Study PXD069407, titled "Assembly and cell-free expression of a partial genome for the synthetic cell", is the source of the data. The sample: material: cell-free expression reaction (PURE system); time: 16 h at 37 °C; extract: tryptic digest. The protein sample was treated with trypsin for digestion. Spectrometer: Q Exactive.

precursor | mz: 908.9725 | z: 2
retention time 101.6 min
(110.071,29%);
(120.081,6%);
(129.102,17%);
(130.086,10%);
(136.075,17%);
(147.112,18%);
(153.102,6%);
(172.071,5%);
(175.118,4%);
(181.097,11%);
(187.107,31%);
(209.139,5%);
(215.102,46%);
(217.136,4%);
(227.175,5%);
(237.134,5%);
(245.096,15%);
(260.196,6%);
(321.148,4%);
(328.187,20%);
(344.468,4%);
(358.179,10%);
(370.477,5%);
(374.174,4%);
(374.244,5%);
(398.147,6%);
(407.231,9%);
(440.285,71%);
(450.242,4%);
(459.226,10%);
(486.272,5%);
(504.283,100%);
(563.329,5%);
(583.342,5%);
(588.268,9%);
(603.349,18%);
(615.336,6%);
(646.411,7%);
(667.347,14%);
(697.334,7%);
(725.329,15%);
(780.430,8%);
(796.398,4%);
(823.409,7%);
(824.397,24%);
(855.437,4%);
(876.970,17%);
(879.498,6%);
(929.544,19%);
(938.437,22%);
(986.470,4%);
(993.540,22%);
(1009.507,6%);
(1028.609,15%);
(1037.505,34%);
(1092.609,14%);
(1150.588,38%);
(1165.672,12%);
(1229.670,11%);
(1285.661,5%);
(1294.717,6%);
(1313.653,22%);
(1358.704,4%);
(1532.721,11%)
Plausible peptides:
1) DVLMEHVNVLYPM(ox)LK [0.99]
Modified residues: oxidation on M13 | Explained intensity: 89% | Bond coverage: 13 of 14 | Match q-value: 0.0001 | From protein: Glycerol-3-phosphate acyltransferase (plsB, P58130) | Protein positions: 636-650 | Order not fixed by the main ion series: D1-V2
Ions assigned:
110.071,immonium H
129.102,y1-H2O
130.086,y1-NH3
136.075,immonium Y
147.112,y1
187.107,a2
209.139,int HV-CO
215.102,b2
237.134,int HV
245.096,int PM(ox)
260.196,y2
328.187,b3
358.179,int PM(ox)L
374.174,int LME
398.147,int MEH
407.231,y3
440.285,y4-CH4SO
450.242,int HVNV
459.226,b4
486.272,y4-H2O
504.283,y4
583.342,y10-CH4SO^2
588.268,b5
603.349,y5-CH4SO
615.336,y10^2
667.347,y5
697.334,a6
725.329,b6
780.430,y6
796.398,a7
824.397,b7
876.970,precursor-CH4SO^2
879.498,y7
929.544,y8-CH4SO
938.437,b8
993.540,y8
1009.507,a9
1028.609,y9-CH4SO
1037.505,b9
1092.609,y9
1150.588,b10
1165.672,y10-CH4SO
1229.670,y10
1285.661,a11
1294.717,y11-CH4SO
1313.653,b11
1358.704,y11